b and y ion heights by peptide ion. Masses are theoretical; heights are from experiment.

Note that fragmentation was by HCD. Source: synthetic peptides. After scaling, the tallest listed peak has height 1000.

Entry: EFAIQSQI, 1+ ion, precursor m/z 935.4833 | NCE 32
260.160 : 130 [y2]
277.118 : 560 [b2]
347.193 : 110 [y3]
348.155 : 1000 [b3]
461.239 : 140 [b4]
475.251 : 70 [y4]
676.330 : 40 [b6]

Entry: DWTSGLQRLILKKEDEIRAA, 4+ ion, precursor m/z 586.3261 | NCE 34
161.092 : 22 [y2]
302.114 : 200 [b2]
403.161 : 22 [b3]
430.277 : 44 [y4]
466.246 : 100 [y8^2]
530.293 : 44 [y9^2]
559.320 : 44 [y5]
561.669 : 11 [y14^3]
586.835 : 44 [y10^2]
599.363 : 11 [y15^3]
618.370 : 100 [y16^3]
647.381 : 367 [y17^3]
674.347 : 56 [y6]
681.064 : 1000 [y18^3]
803.389 : 89 [y7]
927.052 : 11 [y16^2]
931.484 : 44 [y8]
1059.579 : 11 [y9]

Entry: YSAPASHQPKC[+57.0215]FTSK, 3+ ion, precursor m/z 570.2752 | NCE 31
147.113 : 350 [y1]
234.145 : 80 [y2]
251.103 : 180 [b2]
335.193 : 60 [y3]
419.193 : 30 [b4]
434.223 : 40 [y7^2]
482.261 : 40 [y4]
566.782 : 50 [y9^2]
610.298 : 150 [y10^2]
642.292 : 70 [y5]
645.817 : 230 [y11^2]
694.343 : 1000 [y12^2]
729.862 : 330 [y13^2]
773.378 : 400 [y14^2]
867.439 : 270 [y7]
995.498 : 60 [y8]
1132.557 : 30 [y9]

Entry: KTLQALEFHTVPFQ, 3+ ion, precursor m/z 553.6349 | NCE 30
147.076 : 1000 [y1]
230.150 : 30 [b2]
236.150 : 10 [b4^2]
294.145 : 120 [y2]
343.234 : 10 [b3]
391.198 : 150 [y3]
471.293 : 10 [b4]
534.795 : 230 [b9^2]
542.330 : 60 [b5]
585.319 : 670 [b10^2]
634.854 : 690 [b11^2]
655.414 : 30 [b6]
683.380 : 190 [b12^2]
728.373 : 10 [y6]
756.914 : 150 [b13^2]
784.456 : 60 [b7]
875.441 : 10 [y7]
931.525 : 80 [b8]
1068.584 : 40 [b9]
1169.631 : 40 [b10]
1268.700 : 60 [b11]

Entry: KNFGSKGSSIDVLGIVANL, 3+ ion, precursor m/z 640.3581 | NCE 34
132.102 : 150 [y1]
243.145 : 30 [b2]
246.145 : 300 [y2]
317.182 : 90 [y3]
390.214 : 30 [b3]
416.250 : 30 [y4]
447.235 : 20 [b4]
534.267 : 40 [b5]
561.283 : 180 [b11^2]
610.817 : 240 [b12^2]
662.362 : 20 [b6]
667.359 : 130 [b13^2]
695.870 : 1000 [b14^2]
719.383 : 20 [b7]
752.412 : 480 [b15^2]
801.946 : 90 [b16^2]
806.416 : 20 [b8]
837.465 : 40 [b17^2]
894.486 : 10 [b18^2]
1006.532 : 10 [b10]
1121.559 : 30 [b11]
1220.627 : 30 [b12]
1333.711 : 10 [b13]
1390.733 : 40 [b14]